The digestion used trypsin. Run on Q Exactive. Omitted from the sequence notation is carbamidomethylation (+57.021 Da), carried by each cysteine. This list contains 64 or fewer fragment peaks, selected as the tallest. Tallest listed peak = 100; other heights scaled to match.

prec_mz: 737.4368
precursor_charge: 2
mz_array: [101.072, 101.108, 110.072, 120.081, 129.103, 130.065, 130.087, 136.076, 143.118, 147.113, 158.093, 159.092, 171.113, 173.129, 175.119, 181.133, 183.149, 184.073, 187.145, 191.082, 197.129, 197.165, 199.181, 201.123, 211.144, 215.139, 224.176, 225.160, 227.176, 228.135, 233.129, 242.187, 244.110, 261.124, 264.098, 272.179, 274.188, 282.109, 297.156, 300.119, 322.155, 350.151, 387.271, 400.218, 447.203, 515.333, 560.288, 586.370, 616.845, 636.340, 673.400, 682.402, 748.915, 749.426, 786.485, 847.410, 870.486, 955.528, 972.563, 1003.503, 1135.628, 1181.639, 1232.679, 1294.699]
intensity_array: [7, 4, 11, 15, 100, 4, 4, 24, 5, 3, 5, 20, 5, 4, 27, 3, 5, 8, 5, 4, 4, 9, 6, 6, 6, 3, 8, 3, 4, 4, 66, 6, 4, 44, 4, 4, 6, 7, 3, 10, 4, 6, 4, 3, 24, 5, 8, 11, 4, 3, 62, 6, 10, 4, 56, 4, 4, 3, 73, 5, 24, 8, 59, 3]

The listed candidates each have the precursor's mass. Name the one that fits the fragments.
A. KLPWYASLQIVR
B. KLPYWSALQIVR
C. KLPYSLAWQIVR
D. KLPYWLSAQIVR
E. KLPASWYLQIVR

D, i.e. KLPYWLSAQIVR. Compare the matched b and y ions: 9 for A, 10 for B, 9 for C, 12 for D and 8 for E.

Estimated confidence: almost certain
Matched peaks:
immonium Q 101.072
a1 101.108
immonium Y 136.076
y1-NH3 158.093
immonium W 159.092
LS-CO internal 173.129
y1 175.119
LP-CO internal 183.149
LS internal 201.123
LP internal 211.144
b2-H2O 224.176
b2-NH3 225.160
PY-CO internal 233.129
b2 242.187
PY internal 261.124
y2 274.188
YW-CO internal 322.155
YW internal 350.151
y3 387.271
LSAQ internal 400.218
PYW internal 447.203
y4 515.333
LPYW internal 560.288
y5 586.370
y10 2+ 616.845
y6 673.400
y7 786.485
b7-H2O 870.486
y8 972.563
y9 1135.628
y10 1232.679